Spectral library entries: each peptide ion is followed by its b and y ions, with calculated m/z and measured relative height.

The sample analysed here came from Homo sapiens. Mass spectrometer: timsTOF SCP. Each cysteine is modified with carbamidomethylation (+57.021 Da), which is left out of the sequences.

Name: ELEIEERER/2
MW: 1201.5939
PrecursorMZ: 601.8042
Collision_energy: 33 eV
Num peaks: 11
243.134 100 b2
304.162 37 y2
372.177 37 b3
460.263 70 y3
485.261 48 b4
589.305 48 y4
718.348 25 y5
743.346 23 b6
831.432 24 y6
960.474 83 y7
1028.490 42 b8

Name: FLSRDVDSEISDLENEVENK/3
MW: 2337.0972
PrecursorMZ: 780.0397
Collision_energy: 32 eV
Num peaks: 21
390.198 35 y3
417.211 54 b7++
487.743 46 y8++
489.267 39 y4
525.249 66 b9++
581.791 63 b10++
588.773 41 y10++
618.309 32 y5
619.320 33 b5
625.307 59 b11++
682.820 36 b12++
718.388 27 b6
732.352 39 y6
803.883 92 b14++
833.415 14 b7
860.400 67 y15++
861.395 100 y7
1049.490 23 b9
1089.506 49 y9
1162.574 35 b10
1606.760 5 b14

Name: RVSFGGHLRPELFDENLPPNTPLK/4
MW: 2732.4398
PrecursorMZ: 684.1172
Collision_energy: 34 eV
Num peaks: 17
357.250 42 y3
383.727 71 y7++
458.297 39 y4
554.312 37 b10++
572.340 62 y5
604.320 33 b6
618.833 67 b11++
619.325 40 y11++
669.393 97 y6
675.375 25 b12++
748.910 63 b13++
749.401 24 y13++
766.446 100 y7
806.423 46 b14++
870.944 45 b15++
927.966 52 b16++
984.508 44 b17++

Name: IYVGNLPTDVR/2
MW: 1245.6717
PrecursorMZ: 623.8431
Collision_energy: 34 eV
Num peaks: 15
274.187 31 y2
277.155 21 b2
376.223 13 b3
389.214 14 y3
433.245 11 b4
490.262 13 y4
547.287 20 b5
587.315 100 y5
660.372 29 b6
700.399 21 y6
814.442 24 y7
871.463 32 y8
970.532 41 y9
973.499 12 b9
1133.595 11 y10

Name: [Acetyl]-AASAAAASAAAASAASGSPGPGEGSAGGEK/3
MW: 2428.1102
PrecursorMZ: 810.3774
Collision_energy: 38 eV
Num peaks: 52
272.124 12 b3
276.155 12 y2
333.177 12 y3
343.161 44 b4
390.198 12 y4
396.180 2 y9++
414.198 100 b5
444.707 11 y10++
461.235 23 y5
473.217 6 y11++
485.235 69 b6
521.744 77 y12++
548.267 12 y6
556.273 53 b7
565.260 14 y13++
593.770 5 y14++
605.289 19 y7
637.286 11 y15++
643.305 30 b8
672.805 11 y16++
708.323 7 y17++
714.342 12 b9
734.332 7 y8
751.840 5 y18++
785.379 24 b10
787.358 15 y19++
791.353 9 y9
822.877 4 y20++
856.416 14 b11
858.395 5 y21++
888.406 15 y10
893.914 4 y22++
927.453 5 b12
937.430 6 y23++
945.427 19 y11
972.948 13 y24++
1008.467 7 y25++
1014.485 5 b13
1042.480 62 y12
1043.985 4 y26++
1079.504 4 y27++
1129.512 12 y13
1156.559 4 b15
1158.539 3 y29++
1186.533 13 y14
1273.566 15 y15
1344.603 7 y16
1387.645 3 b18
1415.640 4 y17
1502.672 3 y18
1573.709 1 y19
1644.746 3 y20

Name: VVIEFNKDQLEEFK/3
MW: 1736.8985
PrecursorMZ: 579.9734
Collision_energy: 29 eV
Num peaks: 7
294.181 43 y2
575.791 5 y9++
649.325 52 y10++
713.846 64 y11++
770.388 100 y12++
819.922 46 y13++
1073.563 18 b9

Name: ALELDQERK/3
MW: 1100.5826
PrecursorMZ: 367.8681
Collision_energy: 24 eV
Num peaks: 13
280.661 48 y4++
303.214 76 y2
338.175 65 y5++
394.717 77 y6++
432.257 52 y3
515.780 97 y8++
542.282 57 b5
560.315 46 y4
670.341 35 b6
675.342 39 y5
788.426 100 y6
799.383 61 b7
917.469 38 y7

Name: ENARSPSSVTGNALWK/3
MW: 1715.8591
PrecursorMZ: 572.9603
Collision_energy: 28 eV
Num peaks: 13
333.192 34 y2
471.231 71 b4
488.267 100 y9++
558.263 50 b5
631.356 76 y5
688.378 54 y6
737.394 80 y14++
742.348 14 b7
789.425 57 y7
829.380 72 b8
928.448 65 b9
1029.496 69 b10
1062.558 30 y10

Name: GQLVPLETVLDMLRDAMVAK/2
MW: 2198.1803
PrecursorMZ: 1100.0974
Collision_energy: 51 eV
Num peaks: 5
299.171 67 b3
398.240 100 b4
519.296 64 y5
838.467 69 b8
1149.575 58 y10

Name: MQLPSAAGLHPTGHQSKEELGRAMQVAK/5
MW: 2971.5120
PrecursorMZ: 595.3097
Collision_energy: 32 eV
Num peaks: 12
260.106 56 b2
373.190 69 b3
551.805 79 y10++
552.287 69 b11++
557.275 43 b5
616.327 56 y11++
628.312 85 b6
680.374 44 y12++
723.890 56 y13++
984.010 100 y18++
1052.539 11 y19++
1102.604 38 y10

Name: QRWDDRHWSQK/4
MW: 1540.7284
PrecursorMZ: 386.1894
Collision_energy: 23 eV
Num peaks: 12
275.171 68 y2
362.203 44 y3
429.204 68 b6++
471.246 23 b3
548.283 54 y4
586.273 67 b4
590.773 100 b8++
629.292 65 y9++
634.289 67 b9++
685.342 85 y5
701.300 48 b5
857.401 78 b6

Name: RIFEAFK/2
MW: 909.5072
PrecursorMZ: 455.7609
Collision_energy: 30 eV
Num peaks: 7
294.181 50 y2
365.218 54 y3
417.261 62 b3
494.261 24 y4
546.303 100 b4
617.341 87 b5
764.409 24 b6